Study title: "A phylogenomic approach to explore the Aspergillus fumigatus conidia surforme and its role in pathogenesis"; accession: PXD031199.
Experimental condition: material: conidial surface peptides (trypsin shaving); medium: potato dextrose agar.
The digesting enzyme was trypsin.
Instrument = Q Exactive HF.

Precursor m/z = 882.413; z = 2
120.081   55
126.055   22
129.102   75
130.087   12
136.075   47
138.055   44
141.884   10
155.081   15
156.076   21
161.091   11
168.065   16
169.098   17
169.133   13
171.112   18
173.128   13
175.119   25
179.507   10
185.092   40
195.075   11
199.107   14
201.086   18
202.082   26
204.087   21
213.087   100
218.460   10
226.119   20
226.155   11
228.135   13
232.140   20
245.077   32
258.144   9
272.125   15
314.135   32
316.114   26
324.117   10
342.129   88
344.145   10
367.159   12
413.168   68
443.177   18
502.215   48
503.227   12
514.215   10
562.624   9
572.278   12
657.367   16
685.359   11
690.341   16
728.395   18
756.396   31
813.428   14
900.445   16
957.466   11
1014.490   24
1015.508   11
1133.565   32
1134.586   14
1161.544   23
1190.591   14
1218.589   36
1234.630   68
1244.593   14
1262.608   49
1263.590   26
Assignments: 342.129 [int. PDE], 413.168 [int. PDEA], 120.081 [immonium F], 1262.608 [b13], 502.215 [y5], 1133.565 [a12], 314.135 [int. TPD], 756.396 [b7], 202.082 [int. GSG], 316.114 [int. DEA], 1014.490 [b11], 1161.544 [b12], 443.177 [int. TPDE], 657.367 [a6], 900.445 [b9], 272.125 [y3-H2O], 155.081 [b2-H2O], 813.428 [b8], 1244.593 [b13-H2O], 572.278 [b5], 685.359 [b6], 957.466 [b10], 161.091 [y2], 324.117 [int. PDE-H2O]
Likeliest peptide: TARENLAGSGGFTPDEAA [firm]
PTMs: none
Formula: C73H114N22O29
Theoretical neutral mass: 1762.8122 Da
Explained intensity: 42%
Backbone bonds with an ion: 10 of 17
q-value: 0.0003
Protein match: Hydrophobic surface binding protein A (NFIA_004090, A1DK14)
Precursor neutral mass: 1762.811 Da
Cleavage: one end was not made by the enzyme